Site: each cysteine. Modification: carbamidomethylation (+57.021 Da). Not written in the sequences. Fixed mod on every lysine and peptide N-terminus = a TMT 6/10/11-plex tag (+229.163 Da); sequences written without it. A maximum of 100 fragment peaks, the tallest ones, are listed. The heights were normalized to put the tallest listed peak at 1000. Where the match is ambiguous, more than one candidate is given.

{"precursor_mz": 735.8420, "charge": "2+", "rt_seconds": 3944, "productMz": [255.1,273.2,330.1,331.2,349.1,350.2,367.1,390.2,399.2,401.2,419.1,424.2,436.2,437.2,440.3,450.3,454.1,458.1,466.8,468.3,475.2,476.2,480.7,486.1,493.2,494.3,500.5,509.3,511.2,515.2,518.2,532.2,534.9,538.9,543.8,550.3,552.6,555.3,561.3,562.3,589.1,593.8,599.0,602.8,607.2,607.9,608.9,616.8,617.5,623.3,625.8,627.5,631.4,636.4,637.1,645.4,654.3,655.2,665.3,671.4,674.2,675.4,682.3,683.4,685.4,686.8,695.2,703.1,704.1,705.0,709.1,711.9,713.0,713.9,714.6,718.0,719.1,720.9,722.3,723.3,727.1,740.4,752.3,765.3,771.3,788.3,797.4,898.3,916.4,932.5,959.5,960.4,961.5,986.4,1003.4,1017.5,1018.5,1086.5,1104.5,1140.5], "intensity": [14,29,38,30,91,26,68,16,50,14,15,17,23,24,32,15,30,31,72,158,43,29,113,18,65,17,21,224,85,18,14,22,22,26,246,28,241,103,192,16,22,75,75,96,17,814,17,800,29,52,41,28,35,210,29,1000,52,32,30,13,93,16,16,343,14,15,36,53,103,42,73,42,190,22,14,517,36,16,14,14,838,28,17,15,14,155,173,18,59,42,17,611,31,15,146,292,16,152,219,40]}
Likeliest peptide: THSQGGYGSQGY
Confidence: 99%
PTMs: only the fixed ones; Chemical formula: C60[13C]4H92N17[15N]O22; Theoretical neutral mass: 1469.6738 Da; Share of listed intensity explained: 59%; Bonds covered: 11 of 11; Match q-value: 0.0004; Precursor neutral mass: 1469.669 Da; Stretches of unproven order: none
Peak assignments: 645.4 (b11^2+) | 727.1 (p-H2O^2+) | 616.8 (b10^2+) | 960.4 (b7) | 683.4 (b4) | 1017.5 (b8) | 509.3 (b8^2+) | 1104.5 (b9) | 797.4 (b6) | 468.3 (b2) | 788.3 (y8) | 1086.5 (b9-H2O) | 1003.4 (y10) | 480.7 (b7^2+) | 555.3 (b3) | 674.2 (y6) | 349.1 (y3-H2O) | 511.2 (y5) | 367.1 (y3) | 493.2 (y5-H2O) | 916.4 (y9) | 932.5 (a7) | 1140.5 (y11) | 440.3 (a2) | 961.5 (b7 iso1) | 454.1 (y4) | 331.2 (b1) | 665.3 (b4-H2O) | 740.4 (b5) | 437.2 (y4-NH3) | 436.2 (y4-H2O) | 494.3 (y5-H2O iso1) | 675.4 (y6 iso1) | 1018.5 (b8 iso1)

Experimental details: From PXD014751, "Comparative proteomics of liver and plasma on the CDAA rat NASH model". Source species: Rattus norvegicus. Sample details: strain: Han Wistar (RjHan:WI); time: 12 weeks on diet; diet: CDAA and CSAA animals mixed in one TMT plex. Digestion of the proteins employed trypsin. Recorded with CID fragmentation (instrument: Orbitrap Fusion Lumos). Low-resolution MS/MS; allow 0.5 m/z on fragment masses.